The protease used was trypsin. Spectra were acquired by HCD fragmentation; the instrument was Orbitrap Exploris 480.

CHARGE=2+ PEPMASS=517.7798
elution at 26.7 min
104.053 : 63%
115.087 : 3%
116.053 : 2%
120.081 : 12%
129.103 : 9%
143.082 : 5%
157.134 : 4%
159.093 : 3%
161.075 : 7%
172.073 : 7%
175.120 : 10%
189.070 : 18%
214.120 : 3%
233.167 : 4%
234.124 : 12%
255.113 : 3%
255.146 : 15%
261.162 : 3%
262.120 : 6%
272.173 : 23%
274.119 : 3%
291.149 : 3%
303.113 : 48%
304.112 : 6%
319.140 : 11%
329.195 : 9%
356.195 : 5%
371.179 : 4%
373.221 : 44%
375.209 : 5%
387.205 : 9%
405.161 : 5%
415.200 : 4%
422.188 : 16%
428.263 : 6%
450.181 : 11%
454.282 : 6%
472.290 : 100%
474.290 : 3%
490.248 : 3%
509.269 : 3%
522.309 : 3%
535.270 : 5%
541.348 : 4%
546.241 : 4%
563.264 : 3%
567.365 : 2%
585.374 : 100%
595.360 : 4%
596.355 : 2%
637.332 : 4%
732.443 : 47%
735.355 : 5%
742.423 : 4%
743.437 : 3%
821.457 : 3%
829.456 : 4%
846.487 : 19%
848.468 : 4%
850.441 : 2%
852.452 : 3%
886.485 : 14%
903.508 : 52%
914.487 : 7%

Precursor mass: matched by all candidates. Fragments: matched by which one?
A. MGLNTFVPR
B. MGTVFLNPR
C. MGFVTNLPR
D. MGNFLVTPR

It is D, MGNFLVTPR. The b and y ion matches total 5 for A, 6 for B, 5 for C and 12 for D.

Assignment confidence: firm, 99%
Annotation:
104.053 imm(M)
120.081 imm(F)
161.075 a2
172.073 int GN
175.120 y1
189.070 b2
233.167 int FL-CO
234.124 int NF-CO
255.146 y2-NH3
261.162 int FL
262.120 int NF
272.173 y2
303.113 b3
319.140 int GNF
356.195 y3-NH3
373.221 y3
422.188 a4
450.181 b4
454.282 y4-H2O
472.290 y4
509.269 p-NH3++
535.270 a5
546.241 b5-NH3
563.264 b5
567.365 y5-H2O
585.374 y5
732.443 y6
829.456 y7-NH3
846.487 y7
886.485 y8-NH3
903.508 y8